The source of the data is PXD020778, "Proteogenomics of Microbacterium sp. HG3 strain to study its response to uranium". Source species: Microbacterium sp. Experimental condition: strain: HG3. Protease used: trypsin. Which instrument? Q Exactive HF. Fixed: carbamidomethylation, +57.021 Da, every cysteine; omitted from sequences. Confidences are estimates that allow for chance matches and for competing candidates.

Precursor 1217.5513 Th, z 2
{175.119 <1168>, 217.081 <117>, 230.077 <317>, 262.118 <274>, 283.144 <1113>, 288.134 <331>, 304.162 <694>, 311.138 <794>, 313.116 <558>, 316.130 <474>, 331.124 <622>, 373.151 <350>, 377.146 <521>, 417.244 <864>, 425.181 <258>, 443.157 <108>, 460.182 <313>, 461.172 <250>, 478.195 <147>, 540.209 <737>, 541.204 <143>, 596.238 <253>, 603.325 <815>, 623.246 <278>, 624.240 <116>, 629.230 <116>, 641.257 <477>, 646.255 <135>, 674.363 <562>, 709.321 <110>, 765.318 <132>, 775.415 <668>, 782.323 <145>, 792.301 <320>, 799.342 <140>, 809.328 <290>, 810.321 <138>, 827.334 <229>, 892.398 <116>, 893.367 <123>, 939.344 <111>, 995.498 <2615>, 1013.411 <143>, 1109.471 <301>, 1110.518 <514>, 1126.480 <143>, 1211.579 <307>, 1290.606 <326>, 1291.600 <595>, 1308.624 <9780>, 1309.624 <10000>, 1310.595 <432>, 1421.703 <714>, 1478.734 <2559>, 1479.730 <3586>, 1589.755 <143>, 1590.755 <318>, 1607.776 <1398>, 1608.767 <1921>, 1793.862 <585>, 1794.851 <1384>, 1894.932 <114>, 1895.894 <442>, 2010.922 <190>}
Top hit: YFNDTWEGLPTDGYTAWIER
Estimated confidence: 85%
Other possibilities: YFNDTWEGLPTDGYTAWLER 10%
Mass alone cannot separate the I and L versions.
Molecular formula: C113H152N26O35; Precursor mass error: -1.4 ppm; Explained intensity: 91%; Bond coverage: 17 of 19; Precursor neutral mass: 2433.088 Da; Order taken from the database: Y1-F2, G13-Y14
Peak identities, assuming the first:
y1 175.119
y2 304.162
y3 417.244
y4 603.325
y5 674.363
y6 775.415
y8 995.498
y9 1110.518
y10 1211.579
y11 1308.624
y12 1421.703
y13 1478.734
y14 1607.776
y15 1793.862
y16 1894.932
b2 311.138
b3 425.181
b4 540.209
b5 641.257
b6 827.334
b8 1013.411
b9 1126.480
y11-H2O 1290.606
y11-NH3 1291.600
y14-H2O 1589.755
y14-NH3 1590.755
b5-H2O 623.246
b5-NH3 624.240
b6-H2O 809.328
b6-NH3 810.321
b7-NH3 939.344
b9-NH3 1109.471
a2 283.144
a6 799.342
DT internal 217.081
ND internal 230.077
FN internal 262.118
TW internal 288.134
NDT-H2O internal 313.116
WE internal 316.130
NDT internal 331.124
WEG internal 373.151
FND internal 377.146
FNDT internal 478.195
y11 isotope 1309.624
y13 isotope 1479.730
y14 isotope 1608.767